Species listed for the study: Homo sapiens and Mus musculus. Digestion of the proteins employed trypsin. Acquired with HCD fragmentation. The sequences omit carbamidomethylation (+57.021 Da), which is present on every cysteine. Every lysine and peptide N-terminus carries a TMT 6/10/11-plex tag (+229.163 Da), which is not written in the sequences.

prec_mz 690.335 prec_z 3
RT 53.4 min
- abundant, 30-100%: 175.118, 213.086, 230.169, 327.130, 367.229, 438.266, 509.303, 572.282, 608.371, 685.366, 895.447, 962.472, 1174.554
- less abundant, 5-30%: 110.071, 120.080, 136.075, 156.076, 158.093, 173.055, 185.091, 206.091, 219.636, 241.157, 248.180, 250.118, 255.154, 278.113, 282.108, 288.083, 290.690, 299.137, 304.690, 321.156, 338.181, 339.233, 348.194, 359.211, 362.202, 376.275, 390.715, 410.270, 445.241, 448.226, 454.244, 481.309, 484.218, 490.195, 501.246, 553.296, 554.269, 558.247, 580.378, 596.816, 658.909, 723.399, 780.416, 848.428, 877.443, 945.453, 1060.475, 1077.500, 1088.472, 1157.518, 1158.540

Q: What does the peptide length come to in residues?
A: Length: 16 residues.

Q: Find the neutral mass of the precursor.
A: Evaluating 3 × (m/z − 1.00728) gives 2067.983 Da.

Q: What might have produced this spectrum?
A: HAAVDGDPDNYIAYYR, firm

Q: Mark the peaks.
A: H immonium = 110.071; Y immonium = 136.075; y1-NH3 = 158.093; internal DG = 173.055; y1 = 175.118; internal DP-CO = 185.091; internal DP = 213.086; b2 2+ = 219.636; cleaved tag = 230.169; internal NY-CO = 250.118; b3 2+ = 255.154; internal NY = 278.113; internal DGD = 288.083; b4 2+ = 304.690; y2-NH3 = 321.156; internal PDN = 327.130; y2 = 338.181; a1 = 339.233; internal YIA = 348.194; b5 2+ = 362.202; b1 = 367.229; b6 2+ = 390.715; a2 = 410.270; b2 = 438.266; b7 2+ = 448.226; a3 = 481.309; y3-NH3 = 484.218; internal PDNY = 490.195; y3 = 501.246; b3 = 509.303; b9 2+ = 554.269; y4 = 572.282; a4 = 580.378; b4 = 608.371; y5 = 685.366; b5 = 723.399; b6 = 780.416; y6 = 848.428; b7-H2O = 877.443; b7 = 895.447; y7-NH3 = 945.453; y7 = 962.472; y8-NH3 = 1060.475; y8 = 1077.500; y9-NH3 = 1157.518; y9 = 1174.554

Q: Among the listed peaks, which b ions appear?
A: b1, b2, b3, b4, b5, b6, b7 and b9.

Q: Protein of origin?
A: DnaJ homolog subfamily C member 3 (DNAJC3, Q13217, Homo sapiens), residues 61 to 76 (shared; other genes: 1).

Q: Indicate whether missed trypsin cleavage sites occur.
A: Zero.

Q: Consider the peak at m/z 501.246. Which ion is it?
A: m/z 501.246 corresponds to y3, i.e. the last 3 residues (YYR), charge 1+.